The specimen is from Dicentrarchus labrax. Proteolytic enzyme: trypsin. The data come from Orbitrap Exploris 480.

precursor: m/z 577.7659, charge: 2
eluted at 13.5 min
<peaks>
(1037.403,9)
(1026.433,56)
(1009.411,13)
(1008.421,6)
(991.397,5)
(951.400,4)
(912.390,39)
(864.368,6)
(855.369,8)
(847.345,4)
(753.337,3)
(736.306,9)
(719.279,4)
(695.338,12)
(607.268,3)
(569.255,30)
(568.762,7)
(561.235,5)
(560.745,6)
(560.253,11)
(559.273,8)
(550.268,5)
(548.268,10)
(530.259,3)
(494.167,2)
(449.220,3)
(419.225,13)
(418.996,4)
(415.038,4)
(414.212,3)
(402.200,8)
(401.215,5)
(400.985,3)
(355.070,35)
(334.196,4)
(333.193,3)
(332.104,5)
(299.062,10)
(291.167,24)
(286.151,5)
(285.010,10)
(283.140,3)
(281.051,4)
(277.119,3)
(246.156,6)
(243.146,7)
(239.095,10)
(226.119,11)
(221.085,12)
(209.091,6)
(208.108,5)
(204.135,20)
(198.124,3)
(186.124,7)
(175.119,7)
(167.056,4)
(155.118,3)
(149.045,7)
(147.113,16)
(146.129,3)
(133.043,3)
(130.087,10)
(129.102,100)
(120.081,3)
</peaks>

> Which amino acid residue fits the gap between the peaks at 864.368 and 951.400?
The gap equals 87.032 and corresponds to serine (S), which has a residue mass of 87.032.

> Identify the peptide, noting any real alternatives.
{"KNGC[+57.0215]FEQSGK": "high, 99%"}

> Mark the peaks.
[(120.081, "immonium F"), (129.102, "y1-H2O"), (130.087, "y1-NH3"), (133.043, "immonium C(cam)"), (147.113, "y1"), (186.124, "y2-H2O"), (204.135, "y2"), (226.119, "b2-NH3"), (243.146, "b2"), (277.119, "int FE"), (283.140, "b3-NH3"), (291.167, "y3"), (332.104, "int NGC[+57.0215]"), (401.215, "y4-H2O"), (402.200, "y4-NH3"), (419.225, "y4"), (494.167, "int GC[+57.0215]FE"), (530.259, "y5-H2O"), (548.268, "y5"), (568.762, "precursor-H2O^2"), (569.255, "precursor-NH3^2"), (607.268, "b5"), (695.338, "y6"), (719.279, "b6-NH3"), (736.306, "b6"), (847.345, "b7-NH3"), (855.369, "y7"), (864.368, "b7"), (912.390, "y8"), (951.400, "b8"), (991.397, "b9-NH3"), (1008.421, "b9"), (1009.411, "y9-NH3"), (1026.433, "y9")]